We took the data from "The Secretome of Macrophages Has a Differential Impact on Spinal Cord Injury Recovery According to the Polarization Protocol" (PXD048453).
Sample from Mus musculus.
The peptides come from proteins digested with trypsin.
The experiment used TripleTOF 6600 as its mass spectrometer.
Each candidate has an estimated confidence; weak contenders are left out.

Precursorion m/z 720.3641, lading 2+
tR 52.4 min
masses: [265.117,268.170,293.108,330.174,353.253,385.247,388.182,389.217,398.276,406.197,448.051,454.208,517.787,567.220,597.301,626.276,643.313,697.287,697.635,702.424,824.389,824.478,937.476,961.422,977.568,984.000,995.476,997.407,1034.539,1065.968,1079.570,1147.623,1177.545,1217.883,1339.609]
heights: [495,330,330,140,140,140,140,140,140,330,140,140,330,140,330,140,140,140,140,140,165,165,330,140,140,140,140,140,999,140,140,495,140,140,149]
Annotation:
* 824.389 = y8
* 937.476 = y9 +I
* 1034.539 = y10 +P
* 517.787 = y10(2+)
* 1147.623 = y11 +L
* 293.108 = b2 +EY
* 406.197 = b3 +L
* 388.182 = b3-H2O
* 265.117 = a2
* 268.170 = internal-PIG
Rank 1: EYLPIGGLAEFCK
Probability correct: 90%
Chemical formula: C67H102N14O19S | Calculated monoisotopic mass: 1438.7166 Da | Mass error: -2.1 ppm | Bonds covered: 4 of 12